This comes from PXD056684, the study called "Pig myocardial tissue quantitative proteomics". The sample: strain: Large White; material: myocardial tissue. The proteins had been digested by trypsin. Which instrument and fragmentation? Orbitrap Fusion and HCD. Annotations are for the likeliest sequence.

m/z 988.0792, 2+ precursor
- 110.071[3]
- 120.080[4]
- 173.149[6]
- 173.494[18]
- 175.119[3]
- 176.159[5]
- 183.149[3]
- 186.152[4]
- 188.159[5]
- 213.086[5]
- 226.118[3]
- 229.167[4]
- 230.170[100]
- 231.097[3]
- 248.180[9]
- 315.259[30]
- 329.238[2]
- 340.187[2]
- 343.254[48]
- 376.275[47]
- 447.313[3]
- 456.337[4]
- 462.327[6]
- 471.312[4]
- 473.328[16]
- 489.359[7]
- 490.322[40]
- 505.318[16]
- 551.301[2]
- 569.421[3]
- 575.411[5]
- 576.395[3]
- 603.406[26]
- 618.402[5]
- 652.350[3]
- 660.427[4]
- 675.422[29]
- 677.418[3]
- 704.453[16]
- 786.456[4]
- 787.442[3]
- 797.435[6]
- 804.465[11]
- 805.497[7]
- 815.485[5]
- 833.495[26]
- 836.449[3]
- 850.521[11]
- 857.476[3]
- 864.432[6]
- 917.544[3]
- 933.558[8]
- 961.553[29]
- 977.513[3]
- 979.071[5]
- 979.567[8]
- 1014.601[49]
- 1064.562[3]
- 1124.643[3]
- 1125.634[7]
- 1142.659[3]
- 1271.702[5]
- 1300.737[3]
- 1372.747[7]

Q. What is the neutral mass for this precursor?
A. That works out to 1974.144 Da: (m/z − 1.00728) × 2.

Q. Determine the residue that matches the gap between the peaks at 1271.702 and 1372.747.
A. Observed 101.045, residue mass 101.048, matched to threonine (T).

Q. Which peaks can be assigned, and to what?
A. 376.275 (y1 +K(+229.16)) | 505.318 (y2 +E) | 618.402 (y3 +L) | 675.422 (y4 +G) | 804.465 (y5 +E) | 917.544 (y6 +L) | 1014.601 (y7 +P) | 1142.659 (y8 +Q) | 1271.702 (y9 +E) | 1372.747 (y10 +T) | 343.254 (b1 +(+229.16)-I) | 490.322 (b2 +F) | 603.406 (b3 +L) | 704.453 (b4 +T) | 833.495 (b5 +E) | 961.553 (b6 +Q) | 1300.737 (b9 +PLE) | 786.456 (y5-H2O) | 787.442 (y5-NH3) | 1124.643 (y8-H2O) | 1125.634 (y8-NH3) | 815.485 (b5-H2O) | 315.259 (a1) | 462.327 (a2) | 575.411 (a3) | 805.497 (a5) | 933.558 (a6) | 979.071 (precursor-H2O^2) | 979.567 (precursor-NH3^2) | 213.086 (TE-H2O internal) | 226.118 (QP internal) | 231.097 (TE internal) | 340.187 (PLE internal) | 120.080 (immonium F) | 230.170 (intact tag)

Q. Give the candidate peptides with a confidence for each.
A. (+229.16)-IFLTEQPLEGLEK(+229.16), 99%

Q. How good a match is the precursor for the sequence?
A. Taking 988.0794 as the calculated m/z, the error equals -0.2 ppm.

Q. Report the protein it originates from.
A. Dystrophin (DMD, Q5GN48), residues 2860 to 2872 (shared; other genes: 4).

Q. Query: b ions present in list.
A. b1, b2, b3, b4, b5, b6 and b9.